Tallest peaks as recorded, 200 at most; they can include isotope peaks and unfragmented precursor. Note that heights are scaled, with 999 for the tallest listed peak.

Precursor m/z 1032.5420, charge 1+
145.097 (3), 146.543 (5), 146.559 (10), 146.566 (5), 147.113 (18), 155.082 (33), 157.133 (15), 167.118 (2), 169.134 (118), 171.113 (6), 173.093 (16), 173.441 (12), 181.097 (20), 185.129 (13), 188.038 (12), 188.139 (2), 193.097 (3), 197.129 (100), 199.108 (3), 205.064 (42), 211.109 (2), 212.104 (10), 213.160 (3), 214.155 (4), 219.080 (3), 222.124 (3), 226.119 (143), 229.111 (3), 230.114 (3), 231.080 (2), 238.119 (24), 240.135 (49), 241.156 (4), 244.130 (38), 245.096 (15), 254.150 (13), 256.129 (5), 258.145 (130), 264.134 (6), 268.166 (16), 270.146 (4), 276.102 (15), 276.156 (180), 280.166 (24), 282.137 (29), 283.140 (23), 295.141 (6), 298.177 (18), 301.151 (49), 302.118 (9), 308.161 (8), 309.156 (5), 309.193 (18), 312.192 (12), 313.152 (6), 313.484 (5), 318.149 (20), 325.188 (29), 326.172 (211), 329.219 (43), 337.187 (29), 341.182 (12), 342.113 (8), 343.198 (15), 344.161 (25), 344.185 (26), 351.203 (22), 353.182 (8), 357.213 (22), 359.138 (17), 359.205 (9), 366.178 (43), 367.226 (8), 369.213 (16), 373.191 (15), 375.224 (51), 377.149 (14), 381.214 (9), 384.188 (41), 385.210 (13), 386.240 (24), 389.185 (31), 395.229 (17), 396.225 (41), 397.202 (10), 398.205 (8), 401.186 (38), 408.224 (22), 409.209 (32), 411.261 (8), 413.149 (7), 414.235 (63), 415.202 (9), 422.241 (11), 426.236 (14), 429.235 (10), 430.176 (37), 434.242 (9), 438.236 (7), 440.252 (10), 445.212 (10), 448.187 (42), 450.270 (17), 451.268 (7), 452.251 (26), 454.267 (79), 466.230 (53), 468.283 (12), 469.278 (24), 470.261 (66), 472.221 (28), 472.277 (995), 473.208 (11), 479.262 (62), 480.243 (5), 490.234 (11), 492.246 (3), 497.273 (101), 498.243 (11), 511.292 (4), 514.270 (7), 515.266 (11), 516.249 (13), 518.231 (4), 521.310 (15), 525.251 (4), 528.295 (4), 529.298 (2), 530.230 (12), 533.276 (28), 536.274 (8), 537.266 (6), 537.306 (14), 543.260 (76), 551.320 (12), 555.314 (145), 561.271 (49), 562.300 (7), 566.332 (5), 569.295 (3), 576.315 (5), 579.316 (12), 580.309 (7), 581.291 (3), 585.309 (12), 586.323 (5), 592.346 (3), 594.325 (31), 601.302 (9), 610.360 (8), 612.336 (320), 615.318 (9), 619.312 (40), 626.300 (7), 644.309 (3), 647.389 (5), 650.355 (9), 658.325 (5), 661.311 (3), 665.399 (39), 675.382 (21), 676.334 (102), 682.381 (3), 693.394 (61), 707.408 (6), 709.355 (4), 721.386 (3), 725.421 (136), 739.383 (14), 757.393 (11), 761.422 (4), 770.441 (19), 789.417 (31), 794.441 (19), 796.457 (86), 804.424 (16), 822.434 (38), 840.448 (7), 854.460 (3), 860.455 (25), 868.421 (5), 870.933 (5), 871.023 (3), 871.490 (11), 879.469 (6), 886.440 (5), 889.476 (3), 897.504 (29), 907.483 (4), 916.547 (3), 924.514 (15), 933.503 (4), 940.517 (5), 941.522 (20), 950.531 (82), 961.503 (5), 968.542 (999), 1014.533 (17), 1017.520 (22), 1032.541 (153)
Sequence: ATAIGM[Oxidation]PVEK
Est. probability: 99%
Modifications: oxidation on M6 | Molecular formula: C44H77N11O15S | Calculated monoisotopic mass: 1031.5321 Da | Bonds covered: 9 of 9 | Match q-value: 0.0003 | Protein match: Major facilitator superfamily domain-containing protein 10 (MFSD10, Q14728) | Location: 72-81 | Observed mass: 1031.535 Da | Order not fixed by the main ion series: none
Peak identities: [(145.097, "a2"), (147.113, "y1"), (173.093, "b2"), (244.130, "b3"), (258.145, "y2-H2O"), (276.156, "y2"), (302.118, "internal GM[Oxidation]P"), (308.161, "internal PVE-H2O"), (318.149, "internal IGM[Oxidation]"), (326.172, "internal PVE"), (329.219, "a4"), (343.198, "internal TAIG"), (344.161, "internal M[Oxidation]PV"), (357.213, "b4"), (375.224, "y3"), (386.240, "a5"), (389.185, "internal AIGM[Oxidation]"), (396.225, "b5-H2O"), (401.186, "internal GM[Oxidation]PV"), (414.235, "b5"), (415.202, "internal IGM[Oxidation]P"), (454.267, "y4-H2O"), (472.277, "y4"), (473.208, "internal M[Oxidation]PVE"), (497.273, "b6-CH4SO"), (533.276, "a6"), (543.260, "b6-H2O"), (555.314, "y5-CH4SO"), (561.271, "b6"), (594.325, "b7-CH4SO"), (601.302, "y5-H2O"), (612.336, "y6-CH4SO"), (619.312, "y5"), (658.325, "b7"), (676.334, "y6"), (693.394, "b8-CH4SO"), (725.421, "y7-CH4SO"), (739.383, "b8-H2O"), (757.393, "b8"), (789.417, "y7"), (796.457, "y8-CH4SO"), (822.434, "b9-CH4SO"), (860.455, "y8"), (868.421, "b9-H2O"), (886.440, "b9"), (897.504, "y9-CH4SO"), (961.503, "y9"), (968.542, "parent-CH4SO"), (1014.533, "parent-H2O"), (1032.541, "parent")]

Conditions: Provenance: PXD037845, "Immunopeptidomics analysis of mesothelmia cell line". Sample organism: Homo sapiens. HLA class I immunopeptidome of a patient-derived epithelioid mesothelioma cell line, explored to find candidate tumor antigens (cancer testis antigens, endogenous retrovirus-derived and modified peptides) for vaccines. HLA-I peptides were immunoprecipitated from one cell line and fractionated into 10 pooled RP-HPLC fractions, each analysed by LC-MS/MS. The samples were not digested with a protease. Instrument used: Orbitrap Fusion.